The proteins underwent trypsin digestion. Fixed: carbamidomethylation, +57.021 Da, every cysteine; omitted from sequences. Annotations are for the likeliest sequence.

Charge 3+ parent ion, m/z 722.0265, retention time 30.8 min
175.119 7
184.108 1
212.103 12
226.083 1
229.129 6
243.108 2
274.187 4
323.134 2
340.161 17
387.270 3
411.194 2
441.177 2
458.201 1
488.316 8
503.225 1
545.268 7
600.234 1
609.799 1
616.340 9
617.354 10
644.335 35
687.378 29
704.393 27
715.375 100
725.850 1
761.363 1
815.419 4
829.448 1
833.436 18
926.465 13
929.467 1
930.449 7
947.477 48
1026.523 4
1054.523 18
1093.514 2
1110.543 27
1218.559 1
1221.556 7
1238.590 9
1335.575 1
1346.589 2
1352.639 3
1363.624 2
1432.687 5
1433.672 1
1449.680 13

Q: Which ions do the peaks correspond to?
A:
  175.119 y1
  274.187 y2
  387.270 y3
  488.316 y4
  617.354 y5
  704.393 y6
  833.436 y7
  947.477 y8
  1110.543 y9
  1238.590 y10
  1352.639 y11
  1449.680 y12
  545.268 b5
  644.335 b6
  715.375 b7
  926.465 b9
  1054.523 b10
  815.419 y7-H2O
  929.467 y8-H2O
  930.449 y8-NH3
  1093.514 y9-NH3
  616.340 a6
  687.378 a7
  1026.523 a10
  184.108 internal-PN-CO
  212.103 internal-PN
  243.108 internal-NQ
  340.161 internal-PNQ
  503.225 internal-PNQY

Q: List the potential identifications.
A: RETTGVAPNQYNESETLVR
Conf.: 0.99